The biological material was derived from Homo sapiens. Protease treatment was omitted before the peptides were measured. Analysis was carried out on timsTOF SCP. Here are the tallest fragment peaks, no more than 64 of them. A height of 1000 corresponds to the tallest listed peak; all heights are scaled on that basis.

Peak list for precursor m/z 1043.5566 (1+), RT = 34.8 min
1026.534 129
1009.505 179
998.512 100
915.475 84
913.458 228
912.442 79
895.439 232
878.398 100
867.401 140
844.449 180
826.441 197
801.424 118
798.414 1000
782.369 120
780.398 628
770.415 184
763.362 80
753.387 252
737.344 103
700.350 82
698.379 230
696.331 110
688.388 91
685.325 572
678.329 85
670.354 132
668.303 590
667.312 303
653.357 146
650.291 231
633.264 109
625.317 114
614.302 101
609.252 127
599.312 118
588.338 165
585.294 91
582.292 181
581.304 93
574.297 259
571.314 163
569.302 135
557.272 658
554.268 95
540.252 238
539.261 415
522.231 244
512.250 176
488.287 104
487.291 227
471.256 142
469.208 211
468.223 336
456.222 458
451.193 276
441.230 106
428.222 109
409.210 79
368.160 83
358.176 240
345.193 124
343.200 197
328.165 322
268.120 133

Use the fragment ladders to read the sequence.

The neutral mass calculated from the precursor m/z 1043.5566 and charge 1+ is 1042.549 Da.

With water plus a proton (19.018) as the starting point, the y ladder from the C-terminus reads:
y? 487.291: +468.273 = a gap, left open
y? 588.338: +101.047 = T
y? 844.449: +256.111 = possibly Q + Q
Gap from the last y ion to MH+: 199.11 = a gap that fits A + Q (order open)

Here is the b series, read from the N-terminus and starting from a proton (1.007):
b? 328.165: +327.158 = a gap, left open
b? 456.222: +128.057 = Q
b? 557.272: +101.050 = T
b? 685.325: +128.053 = Q
b? 798.414: +113.089 = L/I
b? 912.442: +114.028 = N
The whole peptide (MH+ - H2O) lies 113.10 above the last b ion, matching L/I

b 328.165 plus y 844.449 differs from the neutral mass plus two protons by 128.05 = Q

Result: <199.11>QQTQLNL, incomplete where a mass is shown. Mass does not tell L from I, so L stands for either.

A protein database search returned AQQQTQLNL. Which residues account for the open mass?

199.11 Da is AQ, whose residues add up to 199.096.
The whole peptide comes to 1042.541 Da, against 1042.549 measured.

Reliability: 99%
Peaks accounted for:
798.414 → b7
557.272 → b5
780.398 → b7-H2O
668.303 → b6-NH3
685.325 → b6
456.222 → b4
539.261 → b5-H2O
328.165 → b3
667.312 → b6-H2O
358.176 → internal-QQT
540.252 → b5-NH3
895.439 → b8-NH3
698.379 → y6-H2O
487.291 → y4
826.441 → y7-H2O
343.200 → internal-TQL
770.415 → a7
844.449 → y7
588.338 → y5
571.314 → y5-NH3
471.256 → internal-QTQL
1026.534 → parent-NH3
428.222 → a4
488.287 → y4 isotope
912.442 → b8